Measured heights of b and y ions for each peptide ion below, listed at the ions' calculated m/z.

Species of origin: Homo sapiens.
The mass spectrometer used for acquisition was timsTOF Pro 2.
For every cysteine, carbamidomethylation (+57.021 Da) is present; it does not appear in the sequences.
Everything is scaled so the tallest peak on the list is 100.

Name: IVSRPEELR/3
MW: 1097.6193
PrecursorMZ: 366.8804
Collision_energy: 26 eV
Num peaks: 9
288.203 25 y2
322.174 27 y5++
417.246 26 y3
443.741 100 y7++
493.275 98 y8++
546.288 13 y4
643.341 64 y5
799.442 11 y6
811.431 14 b7

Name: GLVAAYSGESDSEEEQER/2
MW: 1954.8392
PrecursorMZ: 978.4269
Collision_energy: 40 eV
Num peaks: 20
270.181 31 b3
341.218 59 b4
412.255 97 b5
432.220 33 y3
561.263 63 y4
575.319 100 b6
662.351 64 b7
690.305 43 y5
719.372 16 b8
819.348 64 y6
848.415 84 b9
906.380 14 y7
935.447 31 b10
1021.407 70 y8
1050.474 36 b11
1108.439 34 y9
1237.481 14 y10
1294.503 14 y11
1381.535 33 y12
1544.598 17 y13

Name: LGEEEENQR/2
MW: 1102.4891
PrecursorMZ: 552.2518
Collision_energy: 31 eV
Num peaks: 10
300.155 40 b3
417.220 61 y3
429.198 28 b4
546.263 66 y4
558.241 14 b5
675.306 100 y5
801.326 43 b7
804.348 97 y6
933.391 46 y7
990.412 80 y8

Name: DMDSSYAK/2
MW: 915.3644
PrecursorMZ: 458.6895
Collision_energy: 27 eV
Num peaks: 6
247.075 11 b2
362.102 19 b3
381.213 22 y3
468.245 29 y4
555.277 36 y5
670.304 100 y6

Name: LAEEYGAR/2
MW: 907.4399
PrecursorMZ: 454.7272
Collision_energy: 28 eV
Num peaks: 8
246.156 16 y2
303.178 33 y3
314.171 6 b3
443.214 13 b4
466.241 65 y4
595.283 19 y5
724.326 100 y6
795.363 54 y7

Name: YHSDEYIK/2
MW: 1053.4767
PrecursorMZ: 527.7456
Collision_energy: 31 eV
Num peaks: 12
260.197 14 y2
301.130 45 b2
388.162 8 b3
423.260 9 y3
503.188 12 b4
552.303 38 y4
632.231 67 b5
667.330 17 y5
754.362 100 y6
795.294 53 b6
891.421 8 y7
908.378 13 b7

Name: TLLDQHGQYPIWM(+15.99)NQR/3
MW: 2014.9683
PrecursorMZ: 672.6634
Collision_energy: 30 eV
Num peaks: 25
328.223 43 b3
375.671 49 y5++
417.220 44 y3
443.250 24 b4
447.227 94 b8++
480.740 56 y7++
528.759 100 b9++
562.271 58 y8++
564.256 38 y4
577.285 53 b10++
633.828 29 b11++
723.341 36 y11++
750.335 94 y5
765.389 35 b7
787.370 58 y12++
844.884 21 y13++
857.406 23 b14++
863.419 54 y6
893.448 36 b8
901.426 56 y14++
921.436 52 b15++
957.968 44 y15++
960.472 42 y7
1056.511 11 b9
1123.535 30 y8

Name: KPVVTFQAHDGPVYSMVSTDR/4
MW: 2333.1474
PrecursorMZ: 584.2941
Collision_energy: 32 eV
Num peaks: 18
325.223 7 b3
391.194 12 y3
424.292 12 b4
478.226 100 y4
504.785 18 b9++
525.340 5 b5
562.298 27 b10++
577.294 53 y5
577.779 28 y10++
590.809 49 b11++
639.336 42 b12++
688.870 43 b13++
708.334 24 y6
770.401 27 b14++
795.367 24 y7
800.466 12 b7
813.917 31 b15++
871.504 23 b8

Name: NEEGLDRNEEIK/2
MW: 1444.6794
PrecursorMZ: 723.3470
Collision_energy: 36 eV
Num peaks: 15
244.093 48 b2
260.197 79 y2
373.135 84 b3
389.239 49 y3
430.157 100 b4
632.325 16 y5
658.268 33 b6
788.426 18 y6
814.369 59 b7
903.453 48 y7
928.412 32 b8
1057.454 16 b9
1073.559 32 y9
1186.497 79 b10
1299.581 55 b11